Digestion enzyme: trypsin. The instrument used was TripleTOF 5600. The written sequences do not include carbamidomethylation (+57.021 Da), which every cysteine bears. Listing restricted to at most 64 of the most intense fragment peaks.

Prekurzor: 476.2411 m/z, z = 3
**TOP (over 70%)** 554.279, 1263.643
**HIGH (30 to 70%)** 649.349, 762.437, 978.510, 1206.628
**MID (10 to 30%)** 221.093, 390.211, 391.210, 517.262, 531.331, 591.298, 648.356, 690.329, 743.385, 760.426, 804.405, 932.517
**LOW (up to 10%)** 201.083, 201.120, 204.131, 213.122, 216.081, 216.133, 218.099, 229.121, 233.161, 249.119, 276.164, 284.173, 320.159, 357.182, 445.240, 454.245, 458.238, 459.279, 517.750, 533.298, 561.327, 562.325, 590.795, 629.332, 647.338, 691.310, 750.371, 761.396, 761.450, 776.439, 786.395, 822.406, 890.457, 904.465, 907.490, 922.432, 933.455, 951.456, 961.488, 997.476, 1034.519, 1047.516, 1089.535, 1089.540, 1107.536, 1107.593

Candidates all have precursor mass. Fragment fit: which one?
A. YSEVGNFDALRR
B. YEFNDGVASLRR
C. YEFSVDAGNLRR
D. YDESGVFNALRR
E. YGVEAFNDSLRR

Answer: E (YGVEAFNDSLRR). Count of matched b and y ions: 1 for A, 2 for B, 1 for C, 2 for D and 10 for E.

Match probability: 0.99
Assignments: y4+ (531.331); y7+ (907.490); y7++ (454.245); y8+ (978.510); y9+ (1107.536); y9++ (554.279); y10+ (1206.628); y11+ (1263.643); b2+ (221.093); b3+ (320.159); y5-NH3+ (629.332); y6-NH3+ (743.385); y7-NH3+ (890.457); y7-H2O++ (445.240); y8-NH3+ (961.488); y9-H2O+ (1089.540)